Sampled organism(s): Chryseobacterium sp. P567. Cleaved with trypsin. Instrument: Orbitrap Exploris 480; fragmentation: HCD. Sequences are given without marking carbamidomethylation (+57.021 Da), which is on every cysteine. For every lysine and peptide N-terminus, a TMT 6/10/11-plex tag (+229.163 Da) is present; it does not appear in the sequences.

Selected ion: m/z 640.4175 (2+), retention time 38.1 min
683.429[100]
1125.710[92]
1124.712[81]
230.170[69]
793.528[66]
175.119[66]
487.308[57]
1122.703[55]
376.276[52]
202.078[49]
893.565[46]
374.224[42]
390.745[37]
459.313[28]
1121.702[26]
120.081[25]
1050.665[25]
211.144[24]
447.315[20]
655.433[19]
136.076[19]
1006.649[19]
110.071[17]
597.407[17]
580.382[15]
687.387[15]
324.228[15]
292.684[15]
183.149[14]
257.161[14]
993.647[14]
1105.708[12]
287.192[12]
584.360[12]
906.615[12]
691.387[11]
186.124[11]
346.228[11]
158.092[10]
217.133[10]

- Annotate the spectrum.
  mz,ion
175.12,y1 +R
597.41,y5
793.53,y7 +PV
906.62,y8 +L
993.65,y9 +S
287.19,b1 +G
374.22,b2 +S
487.31,b3 +L
584.36,b4 +P
683.43,b5 +V
893.57,b7 +PL
1006.65,b8 +I
1105.71,b9 +V
158.09,y1-NH3
257.16,y2-NH3
580.38,y5-NH3
346.23,a2
459.31,a3
655.43,a5
183.15,int. LP-CO
211.14,int. LP
324.23,int. PLI
230.17,cleaved tag

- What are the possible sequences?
  GSLPVPLIVR 99%

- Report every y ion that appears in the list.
  y1, y5, y7, y8 and y9.

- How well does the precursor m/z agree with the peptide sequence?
  The theoretical value, m/z 640.4186, yields a relative error of -1.7 ppm.

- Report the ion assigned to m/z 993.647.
  The ion y9 gives the peak at m/z 993.647; it corresponds to the last 9 residues (SLPVPLIVR), charge 1+.

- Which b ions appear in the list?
  b1, b2, b3, b4, b5, b7, b8 and b9.